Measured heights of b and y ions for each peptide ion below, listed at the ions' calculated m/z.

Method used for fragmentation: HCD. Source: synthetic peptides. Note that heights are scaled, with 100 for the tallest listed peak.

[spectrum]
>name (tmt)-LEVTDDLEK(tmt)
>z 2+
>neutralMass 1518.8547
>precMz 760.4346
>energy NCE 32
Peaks
* 343.254/62 "b1"
* 376.276/85 "y1"
* 472.297/84 "b2"
* 505.318/21 "y2"
* 571.365/43 "b3"
* 618.402/99 "y3"
* 672.413/23 "b4"
* 733.429/68 "y4"
* 787.440/76 "b5"
* 848.456/19 "y5"
* 902.467/100 "b6"
* 949.504/59 "y6"
* 1015.551/16 "b7"
* 1048.572/46 "y7"
* 1144.594/45 "b8"
* 1177.615/57 "y8"

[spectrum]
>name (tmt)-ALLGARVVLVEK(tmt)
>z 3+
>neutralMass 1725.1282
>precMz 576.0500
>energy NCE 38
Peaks
* 301.207/43 "b1"
* 302.697/3 "y3++"
* 359.239/3 "y4++"
* 376.276/76 "y1"
* 406.271/100 "b6++"
* 414.291/37 "b2"
* 455.805/15 "b7++"
* 505.318/99 "y2"
* 527.375/38 "b3"
* 536.358/7 "y7++"
* 561.882/29 "b9++"
* 571.877/4 "y8++"
* 584.397/30 "b4"
* 600.387/25 "y9++"
* 604.387/87 "y3"
* 611.416/20 "b10++"
* 655.434/20 "b5"
* 656.929/29 "y10++"
* 675.937/26 "b11++"
* 713.471/45 "y11++"
* 717.471/62 "y4"
* 816.539/32 "y5"
* 915.608/22 "y6"
* 1122.756/4 "b9"
* 1221.824/4 "b10"
* 1350.867/3 "b11"

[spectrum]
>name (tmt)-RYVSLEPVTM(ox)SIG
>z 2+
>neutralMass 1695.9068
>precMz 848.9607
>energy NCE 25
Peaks
* 189.123/4 "y2"
* 276.155/4 "y3"
* 386.271/4 "b1"
* 423.191/6 "y4"
* 489.285/7 "b6++"
* 524.238/11 "y5"
* 537.811/6 "b7++"
* 549.335/2 "b2"
* 587.345/14 "b8++"
* 637.869/18 "b9++"
* 648.403/9 "b3"
* 711.387/44 "b10++"
* 720.360/34 "y7"
* 735.435/2 "b4"
* 754.903/92 "b11++"
* 811.445/100 "b12++"
* 977.562/46 "b6"
* 1173.683/21 "b8"
* 1274.731/9 "b9"
* 1421.766/4 "b10"
* 1508.798/2 "b11"

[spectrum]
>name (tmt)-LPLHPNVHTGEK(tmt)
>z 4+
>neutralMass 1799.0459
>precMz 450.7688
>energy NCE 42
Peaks
* 343.254/100 "b1"
* 345.729/13 "b4++"
* 376.276/35 "y1"
* 394.255/2 "b5++"
* 400.727/8 "y5++"
* 440.307/33 "b2"
* 451.276/23 "b6++"
* 500.811/5 "b7++"
* 505.318/13 "y2"
* 553.391/65 "b3"
* 555.809/3 "y8++"
* 562.340/40 "y3"
* 663.387/22 "y4"
* 690.450/13 "b4"
* 800.446/5 "y5"

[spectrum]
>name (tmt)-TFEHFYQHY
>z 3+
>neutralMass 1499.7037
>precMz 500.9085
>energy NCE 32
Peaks
* 182.081/9 "y1"
* 319.140/30 "y2"
* 331.218/9 "b1"
* 372.698/67 "b4++"
* 446.232/39 "b5++"
* 447.199/4 "y3"
* 447.698/6 "y6++"
* 478.286/21 "b2"
* 527.763/20 "b6++"
* 591.793/22 "b7++"
* 607.329/100 "b3"
* 610.262/10 "y4"
* 660.322/2 "b8++"
* 744.388/32 "b4"
* 757.330/14 "y5"
* 891.456/7 "b5"
* 894.389/2 "y6"
* 1054.520/5 "b6"
* 1182.578/5 "b7"

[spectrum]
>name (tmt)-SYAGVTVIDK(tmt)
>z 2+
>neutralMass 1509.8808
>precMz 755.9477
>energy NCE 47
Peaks
* 317.202/100 "b1"
* 376.276/79 "y1"
* 480.266/49 "b2"
* 491.303/16 "y2"
* 551.303/39 "b3"
* 604.387/11 "y3"
* 608.324/66 "b4"
* 703.455/4 "y4"
* 707.393/25 "b5"
* 804.503/4 "y5"
* 808.440/15 "b6"
* 907.509/3 "b7"

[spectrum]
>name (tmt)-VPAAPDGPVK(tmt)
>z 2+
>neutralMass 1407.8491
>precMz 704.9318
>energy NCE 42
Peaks
* 329.239/93 "b1"
* 376.276/55 "y1"
* 421.253/6 "y6++"
* 426.291/6 "b2"
* 456.771/2 "y7++"
* 475.344/3 "y2"
* 497.328/19 "b3"
* 568.366/13 "b4"
* 572.397/23 "y3"
* 629.418/100 "y4"
* 744.445/12 "y5"
* 780.445/6 "b6"
* 837.467/2 "b7"
* 841.498/36 "y6"
* 912.535/8 "y7"
* 983.572/4 "y8"
* 1080.625/15 "y9"

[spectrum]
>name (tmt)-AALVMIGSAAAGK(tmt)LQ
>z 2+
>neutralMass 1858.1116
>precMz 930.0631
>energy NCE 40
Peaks
* 147.076/2 "y1"
* 301.207/47 "b1"
* 372.244/93 "b2"
* 485.328/100 "b3"
* 584.397/78 "b4"
* 617.418/7 "y3"
* 674.440/18 "y4"
* 715.437/44 "b5"
* 744.445/4 "y13++"
* 745.477/12 "y5"
* 800.486/6 "b13++"
* 816.514/9 "y6"
* 828.521/12 "b6"
* 885.543/14 "b7"
* 887.551/5 "y7"
* 972.575/5 "b8"
* 974.583/4 "y8"
* 1031.605/14 "y9"
* 1043.612/3 "b9"
* 1114.649/4 "b10"
* 1144.689/5 "y10"
* 1185.686/2 "b11"
* 1242.708/1 "b12"
* 1275.729/4 "y11"
* 1374.798/2 "y12"

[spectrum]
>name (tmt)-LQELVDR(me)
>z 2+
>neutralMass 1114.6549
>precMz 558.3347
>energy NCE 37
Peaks
* 189.135/100 "y1"
* 304.162/3 "y2"
* 343.254/21 "b1"
* 403.230/4 "y3"
* 471.313/16 "b2"
* 516.314/14 "y4"
* 600.355/38 "b3"
* 645.357/9 "y5"
* 713.440/35 "b4"
* 773.415/17 "y6"
* 812.508/16 "b5"
* 927.535/45 "b6"

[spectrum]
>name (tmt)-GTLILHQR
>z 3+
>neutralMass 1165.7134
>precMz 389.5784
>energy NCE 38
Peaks
* 175.119/49 "y1"
* 220.622/28 "y3++"
* 277.164/6 "y4++"
* 287.192/13 "b1"
* 303.178/31 "y2"
* 388.239/91 "b2"
* 390.248/13 "y6++"
* 440.236/53 "y3"
* 501.323/100 "b3"
* 553.320/41 "y4"
* 614.407/23 "b4"
* 666.405/6 "y5"
* 727.492/4 "b5"

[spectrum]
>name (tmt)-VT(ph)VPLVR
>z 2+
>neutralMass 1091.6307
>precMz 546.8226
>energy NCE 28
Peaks
* 175.119/48 "y1"
* 274.187/7 "y2"
* 329.239/19 "b1"
* 484.324/64 "y4"
* 510.253/38 "b2"
* 583.393/100 "y5"
* 609.321/23 "b3"
* 819.458/16 "b5"
* 918.526/16 "b6"

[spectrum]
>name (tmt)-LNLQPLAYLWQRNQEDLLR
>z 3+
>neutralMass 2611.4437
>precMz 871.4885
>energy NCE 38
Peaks
* 175.119/89 "y1"
* 288.203/5 "y2"
* 343.254/28 "b1"
* 401.287/100 "y3"
* 457.297/44 "b2"
* 516.314/16 "y4"
* 570.381/31 "b3"
* 645.357/6 "y5"
* 698.440/88 "b4"
* 863.504/5 "b12++"
* 887.458/12 "y7"
* 908.577/9 "b6"
* 958.013/26 "y15++"
* 979.614/17 "b7"
* 1049.076/8 "b15++"
* 1078.584/8 "y17++"
* 1106.589/43 "b16++"
* 1135.606/14 "y18++"
* 1142.677/8 "b8"
* 1163.131/7 "b17++"
* 1219.673/11 "b18++"
* 1255.761/5 "b9"

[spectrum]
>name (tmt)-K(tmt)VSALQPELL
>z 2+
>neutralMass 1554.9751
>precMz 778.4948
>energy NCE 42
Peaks
* 132.102/7 "y1"
* 245.186/15 "y2"
* 374.229/1 "y3"
* 471.281/7 "y4"
* 479.328/72 "b5++"
* 543.358/100 "b6++"
* 587.428/36 "b1"
* 591.884/2 "b7++"
* 656.405/6 "b8++"
* 686.497/13 "b2"
* 773.529/22 "b3"
* 844.566/36 "b4"
* 957.650/24 "b5"
* 1085.708/16 "b6"